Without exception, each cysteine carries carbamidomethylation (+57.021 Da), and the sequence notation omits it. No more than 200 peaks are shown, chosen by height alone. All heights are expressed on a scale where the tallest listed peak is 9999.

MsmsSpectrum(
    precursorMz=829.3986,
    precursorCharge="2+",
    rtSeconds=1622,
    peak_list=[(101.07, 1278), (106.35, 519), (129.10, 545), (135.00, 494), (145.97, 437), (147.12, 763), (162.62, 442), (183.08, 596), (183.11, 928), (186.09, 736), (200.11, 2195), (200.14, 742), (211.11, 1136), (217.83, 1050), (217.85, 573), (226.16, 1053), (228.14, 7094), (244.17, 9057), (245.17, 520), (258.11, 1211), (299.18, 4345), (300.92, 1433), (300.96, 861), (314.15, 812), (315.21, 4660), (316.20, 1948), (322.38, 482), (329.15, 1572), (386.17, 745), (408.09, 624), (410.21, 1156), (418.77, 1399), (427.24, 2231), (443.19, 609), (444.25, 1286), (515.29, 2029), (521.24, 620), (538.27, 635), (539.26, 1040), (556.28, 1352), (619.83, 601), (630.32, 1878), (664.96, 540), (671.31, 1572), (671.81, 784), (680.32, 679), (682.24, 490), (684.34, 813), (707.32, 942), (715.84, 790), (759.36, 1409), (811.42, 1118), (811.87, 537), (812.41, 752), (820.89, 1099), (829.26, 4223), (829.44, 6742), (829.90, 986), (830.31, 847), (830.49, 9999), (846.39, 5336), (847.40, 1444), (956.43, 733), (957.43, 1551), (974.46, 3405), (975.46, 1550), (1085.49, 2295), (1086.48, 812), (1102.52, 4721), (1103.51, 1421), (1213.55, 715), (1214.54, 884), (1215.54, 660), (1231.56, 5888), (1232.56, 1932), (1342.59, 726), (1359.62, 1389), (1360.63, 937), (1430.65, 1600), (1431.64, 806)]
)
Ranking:
- LNAQEQQSEDAEAPK [high, 99%]
Modifications: none
Chemical formula: C67H108N20O29
Order not fixed by the main ion series: L1-N2
Matched peaks:
101.07,Imm-Q
129.10,y1-H2O
147.12,y1
186.09,int(NA)
200.11,int(AQ)
200.14,a2
211.11,b2-NH3
226.16,y2-H2O
228.14,b2
244.17,y2
245.17,y2 isotope
258.11,int(QE)
299.18,b3
314.15,int(NAQ)
315.21,y3
329.15,int(AQE)
386.17,int(QEQ)
410.21,b4-NH3
427.24,b4
443.19,int(NAQE)
444.25,y4
515.29,y5
538.27,b5-H2O
539.26,b5-NH3
556.28,b5
630.32,y6
671.31,y12-H2O^2+
671.81,y12-H2O^2+ isotope
680.32,y12^2+
684.34,b6
707.32,y13-NH3^2+
715.84,y13^2+
759.36,y7
812.41,b7
820.89,prec-NH3^2+
846.39,y8
847.40,y8 isotope
956.43,y9-H2O
957.43,y9-NH3
974.46,y9
975.46,y9 isotope
1085.49,y10-NH3
1102.52,y10
1103.51,y10 isotope
1213.55,y11-H2O
1214.54,b11
1215.54,b11 isotope
1231.56,y11
1232.56,y11 isotope
1342.59,y12-NH3
1359.62,y12
1360.63,y12 isotope
1430.65,y13

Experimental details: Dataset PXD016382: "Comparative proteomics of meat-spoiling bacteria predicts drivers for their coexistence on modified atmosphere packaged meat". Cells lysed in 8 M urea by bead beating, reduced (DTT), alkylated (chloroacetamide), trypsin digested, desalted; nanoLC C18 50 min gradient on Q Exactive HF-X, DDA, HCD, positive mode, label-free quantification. The digestion used trypsin. Spectra were acquired by HCD fragmentation; the instrument was Q Exactive HF-X.